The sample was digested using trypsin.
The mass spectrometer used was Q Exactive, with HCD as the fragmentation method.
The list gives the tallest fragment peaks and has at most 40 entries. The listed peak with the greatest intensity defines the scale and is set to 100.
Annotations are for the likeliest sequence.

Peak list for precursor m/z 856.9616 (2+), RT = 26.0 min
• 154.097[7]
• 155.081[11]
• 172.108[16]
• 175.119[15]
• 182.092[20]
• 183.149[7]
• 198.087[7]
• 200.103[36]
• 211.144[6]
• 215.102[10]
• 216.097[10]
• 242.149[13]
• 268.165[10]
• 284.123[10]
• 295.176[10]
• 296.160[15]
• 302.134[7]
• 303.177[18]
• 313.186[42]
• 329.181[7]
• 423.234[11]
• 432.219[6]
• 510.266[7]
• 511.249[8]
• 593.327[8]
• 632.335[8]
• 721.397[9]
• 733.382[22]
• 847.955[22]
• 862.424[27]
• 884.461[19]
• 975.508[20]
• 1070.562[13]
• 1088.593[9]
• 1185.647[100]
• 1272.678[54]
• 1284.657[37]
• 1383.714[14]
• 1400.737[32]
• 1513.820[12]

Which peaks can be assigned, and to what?
* 175.12 = y1+
* 303.18 = y3+
* 432.22 = y4+
* 632.34 = y6+
* 733.38 = y7+
* 862.42 = y8+
* 975.51 = y9+
* 1088.59 = y10+
* 1185.65 = y11+
* 593.33 = y11++
* 1272.68 = y12+
* 1400.74 = y13+
* 1513.82 = y14+
* 200.10 = b2+
* 313.19 = b3+
* 1383.71 = y13-NH3+
* 182.09 = b2-H2O+
* 295.18 = b3-H2O+
* 296.16 = b3-NH3+
* 423.23 = b4-H2O+
* 510.27 = b5-H2O+
* 511.25 = b5-NH3+
* 172.11 = a2+
* 847.96 = precursor-H2O++
* 183.15 = int PL-CO
* 198.09 = int QS-H2O
* 211.14 = int PL
* 216.10 = int QS
* 242.15 = int IQ
* 329.18 = int IQS

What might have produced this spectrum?
QAIQSPLLETSIEGAR
Match probability: 0.99
Alternatives: nothing close

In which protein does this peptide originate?
Cell division protein FtsZ (ftsZ, A3DCK4, Acetivibrio thermocellus), residues 255 to 270.

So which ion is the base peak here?
mz=1185.647; ion=y11+; description=the last 11 residues (PLLETSIEGAR), charge 1+

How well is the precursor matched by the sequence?
The deviation from the calculated m/z of 856.9625 is -1.1 ppm.

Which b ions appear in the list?
b2 and b3.